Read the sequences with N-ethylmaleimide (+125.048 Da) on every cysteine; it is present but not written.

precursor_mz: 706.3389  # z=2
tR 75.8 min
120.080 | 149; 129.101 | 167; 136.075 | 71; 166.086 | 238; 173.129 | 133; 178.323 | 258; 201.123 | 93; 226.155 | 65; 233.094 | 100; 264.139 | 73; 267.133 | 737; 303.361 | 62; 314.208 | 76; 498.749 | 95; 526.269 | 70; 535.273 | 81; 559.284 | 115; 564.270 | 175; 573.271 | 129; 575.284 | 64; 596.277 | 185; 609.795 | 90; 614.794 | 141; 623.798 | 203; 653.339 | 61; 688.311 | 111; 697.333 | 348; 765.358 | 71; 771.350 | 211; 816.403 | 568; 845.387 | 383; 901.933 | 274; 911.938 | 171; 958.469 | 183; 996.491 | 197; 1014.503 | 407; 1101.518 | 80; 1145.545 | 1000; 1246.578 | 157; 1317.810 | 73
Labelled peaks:
166.086 → y1
267.133 → y2
596.277 → y5
226.155 → b2
653.339 → b6
816.403 → b7
1014.503 → b9
1145.545 → b10
573.271 → b10^2+
1246.578 → b11
623.798 → b11^2+
996.491 → b9-18
498.749 → b9-18^2+
564.270 → b10-18^2+
614.794 → b11-18^2+
697.333 → precursor-18^2+
233.094 → TM internal
688.311 → PGPSWY internal
120.080 → Imm-F
136.075 → Imm-Y
Assignment: KPGPSWYPTMTF
ID confidence: 99%
PTMs: none | Formula: C68H94N14O17S | Backbone bonds with an ion: 6 of 11 | Precursor neutral mass: 1410.663 Da | Specificity: one end was not made by the enzyme | Residues whose order the peaks leave open: K1-P2, G3-W6, P8-T9

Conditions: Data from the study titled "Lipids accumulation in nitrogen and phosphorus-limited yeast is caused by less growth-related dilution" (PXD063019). Species in the dataset: Yarrowia lipolytica and Rhodotorula toruloides. The sample: strain: IFO0880; material: cells; method: label-free data-dependent acquisition, Orbitrap Fusion Lumos. Protease for the digest: trypsin. Dissociation method: HCD.